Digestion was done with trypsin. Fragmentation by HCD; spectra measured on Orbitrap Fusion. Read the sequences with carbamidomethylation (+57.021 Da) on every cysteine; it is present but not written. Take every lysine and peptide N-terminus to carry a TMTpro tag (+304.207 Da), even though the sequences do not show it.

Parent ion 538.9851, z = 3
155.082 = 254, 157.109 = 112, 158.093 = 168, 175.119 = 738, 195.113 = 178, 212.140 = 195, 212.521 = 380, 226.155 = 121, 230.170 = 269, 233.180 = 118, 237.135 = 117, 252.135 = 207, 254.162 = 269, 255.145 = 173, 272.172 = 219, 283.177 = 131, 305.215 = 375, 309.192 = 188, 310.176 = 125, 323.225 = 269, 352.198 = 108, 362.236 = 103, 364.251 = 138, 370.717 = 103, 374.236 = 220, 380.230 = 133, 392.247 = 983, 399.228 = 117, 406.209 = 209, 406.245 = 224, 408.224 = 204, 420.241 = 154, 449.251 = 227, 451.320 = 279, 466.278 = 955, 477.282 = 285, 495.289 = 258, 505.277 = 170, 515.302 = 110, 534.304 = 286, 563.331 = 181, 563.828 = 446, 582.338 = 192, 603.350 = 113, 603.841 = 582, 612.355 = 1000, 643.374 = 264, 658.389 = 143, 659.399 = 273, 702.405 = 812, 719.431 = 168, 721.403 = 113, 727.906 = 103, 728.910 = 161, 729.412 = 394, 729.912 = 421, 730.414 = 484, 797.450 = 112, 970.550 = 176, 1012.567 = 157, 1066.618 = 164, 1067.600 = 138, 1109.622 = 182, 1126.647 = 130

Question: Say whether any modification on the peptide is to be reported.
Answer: No.

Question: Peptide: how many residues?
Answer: Its length is 13 residues.

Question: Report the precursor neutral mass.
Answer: The calculation (m/z − 1.00728) × 3 returns 1613.933 Da.

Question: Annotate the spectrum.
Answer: 175.119 y1 +R, 272.172 y2 +P, 466.278 y4 +PP, 719.431 y6 +PR, 515.302 y10^2, 1126.647 y11 +P, 563.828 y11^2, 612.355 y12^2 +P, 392.247 b1 +S, 643.374 b4 +PPG, 797.450 b6 +PG, 157.109 y1-H2O, 158.093 y1-NH3, 254.162 y2-H2O, 255.145 y2-NH3, 352.198 y3-NH3, 449.251 y4-NH3, 702.405 y6-NH3, 1012.567 y10-NH3, 1109.622 y11-NH3, 603.841 y12-NH3^2, 364.251 a1, 155.082 internal-PG, 195.113 internal-PP, 252.135 internal-PPG, 406.209 internal-PPGPG, 408.224 internal-PGPGV, 505.277 internal-PPGPGV, 305.215 cleaved tag

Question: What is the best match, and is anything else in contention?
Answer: SPPGPGVPRPPPR
Est. probability: 99%
Runners-up: none close

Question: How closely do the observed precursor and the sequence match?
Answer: Error +0.5 ppm vs. calculated m/z 538.9848.